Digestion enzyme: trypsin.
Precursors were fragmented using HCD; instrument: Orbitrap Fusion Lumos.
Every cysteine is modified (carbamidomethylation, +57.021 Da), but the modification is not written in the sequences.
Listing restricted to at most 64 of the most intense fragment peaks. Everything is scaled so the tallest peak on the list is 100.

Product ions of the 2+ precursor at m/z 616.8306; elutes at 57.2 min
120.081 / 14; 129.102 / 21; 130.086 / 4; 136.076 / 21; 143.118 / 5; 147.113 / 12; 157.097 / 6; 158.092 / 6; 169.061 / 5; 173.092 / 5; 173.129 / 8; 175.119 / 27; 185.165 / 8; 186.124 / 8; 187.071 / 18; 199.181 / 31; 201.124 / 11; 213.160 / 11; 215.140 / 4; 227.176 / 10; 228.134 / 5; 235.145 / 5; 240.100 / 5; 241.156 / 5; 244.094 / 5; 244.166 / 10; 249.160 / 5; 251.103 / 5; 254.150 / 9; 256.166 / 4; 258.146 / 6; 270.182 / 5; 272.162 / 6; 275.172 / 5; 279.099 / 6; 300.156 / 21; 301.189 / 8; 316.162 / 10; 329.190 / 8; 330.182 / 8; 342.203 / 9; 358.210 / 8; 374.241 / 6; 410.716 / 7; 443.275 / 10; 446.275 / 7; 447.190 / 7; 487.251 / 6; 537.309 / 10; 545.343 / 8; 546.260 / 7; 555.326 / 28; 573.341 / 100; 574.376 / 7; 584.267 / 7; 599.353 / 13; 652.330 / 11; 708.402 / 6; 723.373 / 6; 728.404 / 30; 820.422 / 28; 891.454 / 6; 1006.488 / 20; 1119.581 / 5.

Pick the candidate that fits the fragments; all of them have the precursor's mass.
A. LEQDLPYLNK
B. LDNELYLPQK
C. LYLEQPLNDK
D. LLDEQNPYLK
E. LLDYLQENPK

E

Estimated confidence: 99%
Fragment annotation: 199.181: a2 | 728.404: y6 | 129.102: y1-H2O | 136.076: imm Y | 1006.488: y8 | 147.113: y1 | 227.176: b2 | 244.166: y2 | 342.203: b3 | 358.210: y3 | 487.251: y4 | 891.454: y7 | 1119.581: y9 | 130.086: y1-NH3